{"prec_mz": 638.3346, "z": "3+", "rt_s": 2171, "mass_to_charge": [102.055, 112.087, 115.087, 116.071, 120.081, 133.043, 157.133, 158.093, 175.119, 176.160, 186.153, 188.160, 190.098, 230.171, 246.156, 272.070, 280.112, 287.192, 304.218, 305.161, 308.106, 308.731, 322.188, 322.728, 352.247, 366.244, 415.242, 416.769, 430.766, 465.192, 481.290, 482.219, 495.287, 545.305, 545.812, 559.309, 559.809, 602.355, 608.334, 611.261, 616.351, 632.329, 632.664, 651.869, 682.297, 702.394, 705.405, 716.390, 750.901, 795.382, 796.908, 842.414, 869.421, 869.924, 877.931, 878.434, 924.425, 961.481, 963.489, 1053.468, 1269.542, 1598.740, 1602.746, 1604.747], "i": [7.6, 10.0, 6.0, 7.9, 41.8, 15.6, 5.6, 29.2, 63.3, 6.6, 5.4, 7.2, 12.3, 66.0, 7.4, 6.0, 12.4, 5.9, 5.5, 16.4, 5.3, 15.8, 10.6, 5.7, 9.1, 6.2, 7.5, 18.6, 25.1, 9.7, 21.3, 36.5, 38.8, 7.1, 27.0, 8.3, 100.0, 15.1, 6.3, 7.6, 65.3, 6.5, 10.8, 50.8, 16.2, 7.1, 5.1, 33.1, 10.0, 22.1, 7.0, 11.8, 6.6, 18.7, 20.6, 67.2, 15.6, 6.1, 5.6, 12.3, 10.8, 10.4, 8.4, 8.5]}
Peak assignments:
102.055,Imm-E
112.087,Imm-R-NH3
120.081,Imm-F
133.043,Imm-C(cam)
158.093,y1-NH3
175.119,y1
230.171,tag ion
280.112,C[Carbamidomethyl]F-CO internal
287.192,b1
305.161,y2-NH3
308.106,C[Carbamidomethyl]F internal
322.188,y2
322.728,b2++
366.244,b3++
430.766,b4++
465.192,y3-NH3
482.219,y3
495.287,b5++
559.809,b6++
611.261,y4
616.351,b7++
632.329,parent-H2O+++
632.664,parent-NH3+++
651.869,b8++
682.297,y5
716.390,b9++
795.382,y6
924.425,y7
1053.468,y8
1269.542,y10
Possible peptides:
- [TMT6plex]-GK[TMT6plex]SEEELAEC[Carbamidomethyl]FR (0.99)
Mods: a TMT 6/10/11-plex tag on the N-terminus, a TMT 6/10/11-plex tag on K2 and carbamidomethylation on C10
Theoretical neutral mass: 1911.9766 Da
Error: +2.8 ppm
Share of listed intensity explained: 65%
Backbone bonds with an ion: 11 of 11
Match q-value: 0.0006
Protein match: Troponin C, skeletal muscle (Tnnc2, P20801)
Protein positions: 90-101
Taxon: Mus musculus
Measured neutral mass: 1911.982 Da
Order not fixed by the main ion series: none

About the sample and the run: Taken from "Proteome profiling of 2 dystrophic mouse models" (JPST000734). Organism(s): Mus musculus. Recorded for this sample: strain: C57BL/6 background; material: tibialis anterior muscle; health: mixed: healthy and Duchenne muscular dystrophy models; time: 16 weeks of age; multiplexed genotypes: wild type, mdx, mdx52 (3 mice each); fraction: IEF fraction 37. enzyme=trypsin. Fragmentation: HCD; instrument: Q Exactive.